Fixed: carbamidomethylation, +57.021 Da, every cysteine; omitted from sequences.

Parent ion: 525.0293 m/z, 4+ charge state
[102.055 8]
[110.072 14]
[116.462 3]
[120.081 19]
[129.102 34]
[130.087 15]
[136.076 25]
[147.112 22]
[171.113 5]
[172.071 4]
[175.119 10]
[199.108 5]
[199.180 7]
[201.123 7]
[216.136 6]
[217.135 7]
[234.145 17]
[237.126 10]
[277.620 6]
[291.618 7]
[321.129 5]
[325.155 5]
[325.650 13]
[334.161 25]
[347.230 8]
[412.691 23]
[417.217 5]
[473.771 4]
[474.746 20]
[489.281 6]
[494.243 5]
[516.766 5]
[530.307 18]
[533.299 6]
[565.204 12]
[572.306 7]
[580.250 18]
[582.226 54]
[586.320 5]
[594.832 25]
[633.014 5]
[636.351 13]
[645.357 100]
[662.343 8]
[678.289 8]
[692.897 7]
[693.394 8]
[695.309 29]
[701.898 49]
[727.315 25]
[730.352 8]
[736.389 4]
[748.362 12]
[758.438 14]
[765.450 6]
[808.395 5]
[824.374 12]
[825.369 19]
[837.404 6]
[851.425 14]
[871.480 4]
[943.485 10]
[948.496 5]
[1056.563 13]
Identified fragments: 102.055 = imm E, 110.072 = imm H, 129.102 = y1-H2O, 130.087 = y1-NH3, 147.112 = y1, 201.123 = LS internal, 216.136 = y2-H2O, 234.145 = y2, 291.618 = b5^2+, 321.129 = b3-H2O, 347.230 = y3, 473.771 = y8^2+, 530.307 = y9^2+, 533.299 = y5, 565.204 = b5-NH3, 582.226 = b5, 586.320 = y10-NH3^2+, 594.832 = y10^2+, 636.351 = y11-H2O^2+, 645.357 = y11^2+, 678.289 = b6-NH3, 692.897 = y12-H2O^2+, 693.394 = y12-NH3^2+, 695.309 = b6, 701.898 = y12^2+, 758.438 = y13^2+, 808.395 = b7, 871.480 = y15-NH3^2+, 948.496 = y16^2+
Likeliest peptide: SNHNELLTEIREKGELSK - almost certain
Modified residues: none
Elemental formula: C88H149N27O32
Theoretical neutral mass: 2096.0862 Da
Precursor mass error: +0.9 ppm
Share of listed intensity explained: 58%
Organism: Saccharomyces cerevisiae
Observed mass: 2096.088 Da
Order taken from the database: S1-N2, H3-E5, R11-K13, G14-E15

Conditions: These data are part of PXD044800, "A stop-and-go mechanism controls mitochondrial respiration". Organism(s): Saccharomyces cerevisiae. Conditions of this sample: material: mitochondria. enzyme=trypsin. MS instrument: Orbitrap Exploris 480.